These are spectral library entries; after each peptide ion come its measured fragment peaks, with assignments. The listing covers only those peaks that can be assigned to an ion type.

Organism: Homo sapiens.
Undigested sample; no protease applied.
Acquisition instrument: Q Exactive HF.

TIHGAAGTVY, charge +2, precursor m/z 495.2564
72.082 → 854 Imm-V;
86.097 → 259 Imm-L/I;
110.072 → 46 Imm-H;
136.076 → 431 Imm-Y;
182.082 → 1000 y1;
281.150 → 69 y2;
352.198 → 243 b3;
480.257 → 71 b5;
551.296 → 113 b6;
608.315 → 76 b7;
691.353 → 705 b8-H2O;
709.360 → 294 b8
Posterior probability: 99%

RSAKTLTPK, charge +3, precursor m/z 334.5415
70.066 → 797 Imm-P;
74.061 → 204 y1++;
84.081 → 699 Imm-K-NH3;
86.097 → 262 Imm-L/I;
112.087 → 42 Imm-R-NH3;
129.102 → 1000 y1-H2O;
130.086 → 149 y1-NH3;
147.113 → 234 y1;
187.144 → 166 internal TL-CO;
215.139 → 42 internal TL;
226.155 → 137 y2-H2O;
244.141 → 87 b2;
244.166 → 567 y2;
263.658 → 78 b5-H2O++;
271.171 → 35 y5-H2O++;
272.664 → 84 b5++;
287.183 → 248 a3;
301.188 → 36 internal AKT;
315.179 → 171 b3;
345.213 → 190 y3;
379.733 → 66 b7++;
426.246 → 45 b4-NH3;
440.286 → 104 y4-H2O;
443.271 → 397 b4;
559.342 → 56 y5;
740.444 → 158 b7-H2O
Posterior probability: 99%

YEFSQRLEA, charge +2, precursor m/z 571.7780
84.045 → 12 Imm-E-H2O;
86.097 → 262 Imm-L/I;
90.056 → 12 y1;
102.056 → 43 Imm-E;
120.081 → 113 Imm-F;
136.076 → 542 Imm-Y;
201.087 → 22 y2-H2O;
215.139 → 47 internal LE-CO;
235.108 → 15 internal FS;
243.135 → 78 internal LE;
265.119 → 504 a2;
293.114 → 283 b2;
406.193 → 16 b6++;
488.284 → 80 y4;
519.267 → 18 internal FSQR;
616.342 → 85 y5;
703.376 → 295 y6;
850.443 → 1000 y7;
961.474 → 24 y8-H2O;
979.481 → 149 y8
Posterior probability: 99%

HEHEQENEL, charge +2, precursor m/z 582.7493
84.045 → 58 Imm-E-H2O;
86.097 → 160 Imm-L/I;
87.056 → 39 Imm-N;
101.071 → 33 Imm-Q;
102.055 → 142 Imm-E;
110.072 → 143 Imm-H;
132.102 → 73 y1;
216.098 → 37 internal EN-CO;
226.082 → 67 internal EN-H2O;
243.134 → 136 y2-H2O;
244.093 → 91 internal EN;
249.098 → 34 b2-H2O;
258.108 → 18 internal EQ;
267.109 → 124 b2;
386.156 → 172 b3-H2O;
404.166 → 68 b3;
443.676 → 47 b7-H2O++;
508.689 → 137 b8-NH3++;
524.212 → 18 internal EHEQ;
533.210 → 151 b4;
633.271 → 95 a5;
661.268 → 394 b5;
762.313 → 36 a6;
772.297 → 47 b6-H2O;
790.312 → 521 b6;
876.358 → 86 a7;
887.334 → 276 b7-NH3;
904.351 → 1000 b7;
1005.399 → 78 a8;
1016.369 → 25 b8-NH3;
1033.395 → 477 b8
Posterior probability: 99%

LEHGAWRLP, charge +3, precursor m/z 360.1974
84.045 → 29 Imm-E-H2O;
86.097 → 1000 Imm-L/I;
102.055 → 31 Imm-E;
110.072 → 164 Imm-H;
112.087 → 29 Imm-R-NH3;
116.071 → 185 y1;
195.087 → 30 internal HG;
215.139 → 42 a2;
249.099 → 185 internal EH-H2O;
267.109 → 137 internal EH;
343.190 → 25 internal WR;
385.256 → 51 y3;
418.731 → 170 y7++;
483.251 → 95 y8++;
571.336 → 146 y4;
642.370 → 43 y5;
699.395 → 622 y6;
850.435 → 96 b7;
947.486 → 90 y8-H2O
Posterior probability: 99%